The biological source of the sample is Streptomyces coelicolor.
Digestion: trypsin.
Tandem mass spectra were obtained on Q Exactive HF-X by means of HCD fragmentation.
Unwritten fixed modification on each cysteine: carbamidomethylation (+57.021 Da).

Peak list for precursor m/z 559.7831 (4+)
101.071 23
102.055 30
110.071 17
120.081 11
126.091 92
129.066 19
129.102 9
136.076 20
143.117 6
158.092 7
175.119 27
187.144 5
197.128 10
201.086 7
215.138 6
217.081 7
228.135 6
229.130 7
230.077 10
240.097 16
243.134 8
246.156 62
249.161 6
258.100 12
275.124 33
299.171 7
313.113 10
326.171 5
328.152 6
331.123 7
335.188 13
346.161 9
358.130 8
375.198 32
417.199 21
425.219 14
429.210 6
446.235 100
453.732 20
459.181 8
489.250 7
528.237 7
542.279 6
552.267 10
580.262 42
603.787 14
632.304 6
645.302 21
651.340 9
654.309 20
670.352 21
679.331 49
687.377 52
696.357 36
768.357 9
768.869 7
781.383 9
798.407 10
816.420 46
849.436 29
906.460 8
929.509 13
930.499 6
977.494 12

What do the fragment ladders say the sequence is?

For precursor m/z 559.7831 and charge 4+: neutral mass 2235.103 Da.

y series read C-terminus first; origin at water plus a proton (19.018):
y1 175.119: +156.101 = R
y2 246.156: +71.037 = A
y3 375.198: +129.042 = E
y4 446.235: +71.037 = A
y6 687.377: +241.142 = a mass that would fit L/I + Q
y7 816.420: +129.043 = E
y8 929.509: +113.089 = L/I
Between the last y ion and the whole peptide (MH+): 1306.60 = residues not identified by this step

The b ladder begins at 1.007 (a proton) and is read from the N-terminus:
b2 275.124: +274.117 = a mass that would fit H + H
b3 346.161: +71.037 = A
b4 417.199: +71.038 = A
b5 580.262: +163.063 = Y
b6 679.331: +99.069 = V
b 849.436: +170.105 = a mass that would fit A + V, or G + L/I
b 906.460: +57.024 = G
b 977.494: +71.034 = A

The complement of y 929.509 lies 330.11 from b 977.494: residues not identified by this step

Together the steps give [274.117]AAYV[170.105]GA[330.11]LE[241.142]AEAR, with each open stretch written as its mass. Each L may be isoleucine.

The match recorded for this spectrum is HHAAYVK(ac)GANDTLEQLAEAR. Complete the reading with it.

274.117: HH, 274.118 by calculation
170.105: K(ac), 170.106 by calculation
330.11: NDT, 330.118 by calculation
241.142: QL, 241.143 by calculation
Whole peptide: calculated 2235.103 Da, measured 2235.103.

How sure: high, 99%
Peak annotations: 101.071 immonium Q, 102.055 immonium E, 110.071 immonium H, 126.091 immonium K(ac)-NH3, 129.066 internal GA, 136.076 immonium Y, 143.117 immonium K(ac), 158.092 y1-NH3, 175.119 y1, 187.144 internal TL-CO, 197.128 internal TL-H2O, 201.086 internal AE, 215.138 internal TL, 217.081 internal DT, 228.135 internal K(ac)G, 229.130 y2-NH3, 230.077 internal ND, 243.134 internal LE, 246.156 y2, 275.124 b2, 299.171 internal K(ac)GA, 313.113 internal NDT-H2O, 328.152 b3-H2O, 331.123 internal NDT, 335.188 y6-H2O++, 346.161 b3, 375.198 y3, 417.199 b4, 425.219 b7++, 429.210 y4-NH3, 446.235 y4, 453.732 b8++, 489.250 b9++, 552.267 a5, 580.262 b5, 603.787 b11++, 645.302 b12-H2O++, 651.340 a6, 654.309 b12++, 670.352 y6-NH3, 679.331 b6, 687.377 y6, 798.407 y7-H2O, 816.420 y7, 849.436 b7, 906.460 b8, 929.509 y8, 977.494 b9